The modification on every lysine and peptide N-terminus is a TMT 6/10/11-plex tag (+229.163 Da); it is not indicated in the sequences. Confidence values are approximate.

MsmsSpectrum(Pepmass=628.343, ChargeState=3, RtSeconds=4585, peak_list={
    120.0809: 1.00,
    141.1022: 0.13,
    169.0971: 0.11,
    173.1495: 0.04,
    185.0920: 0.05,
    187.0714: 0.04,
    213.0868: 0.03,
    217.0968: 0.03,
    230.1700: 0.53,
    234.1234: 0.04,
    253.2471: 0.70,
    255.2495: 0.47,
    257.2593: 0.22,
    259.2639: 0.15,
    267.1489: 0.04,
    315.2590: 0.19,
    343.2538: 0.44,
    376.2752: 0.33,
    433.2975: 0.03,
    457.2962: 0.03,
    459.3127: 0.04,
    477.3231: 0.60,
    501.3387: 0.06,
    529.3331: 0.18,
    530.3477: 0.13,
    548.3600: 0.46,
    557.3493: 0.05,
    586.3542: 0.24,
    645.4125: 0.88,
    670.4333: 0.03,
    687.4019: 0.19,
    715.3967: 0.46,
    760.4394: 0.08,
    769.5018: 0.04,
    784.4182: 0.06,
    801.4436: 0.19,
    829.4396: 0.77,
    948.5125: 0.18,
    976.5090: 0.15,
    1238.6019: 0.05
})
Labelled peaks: [(376.2752, "y1 +K"), (477.3231, "y2 +T"), (548.3600, "y3 +A"), (645.4125, "y4 +P"), (760.4394, "y5 +D"), (343.2538, "b1 +L"), (529.3331, "b2 +W"), (586.3542, "b3 +G"), (715.3967, "b4 +E"), (829.4396, "b5 +N"), (976.5090, "b6 +F"), (1238.6019, "b8 +FD"), (459.3127, "y2-H2O"), (530.3477, "y3-H2O"), (315.2590, "a1"), (501.3387, "a2"), (687.4019, "a4"), (801.4436, "a5"), (948.5125, "a6"), (141.1022, "int. PA-CO"), (169.0971, "int. PA"), (185.0920, "int. DP-CO"), (187.0714, "int. GE"), (213.0868, "int. DP"), (120.0809, "Imm-F"), (230.1700, "cleaved tag")]
Hits:
1. LWGENFFDPATK (confident)
Mods: only the fixed ones; Cleavages seen: 11 of 11; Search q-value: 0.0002; Measured neutral mass: 1882.007 Da

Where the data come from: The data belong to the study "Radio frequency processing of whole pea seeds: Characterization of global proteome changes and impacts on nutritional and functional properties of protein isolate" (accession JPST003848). Species: Lathyrus oleraceus subsp. oleraceus. Conditions of this sample: material: seed protein isolate. Digestion of the proteins employed trypsin. Acquisition was done on Q Exactive.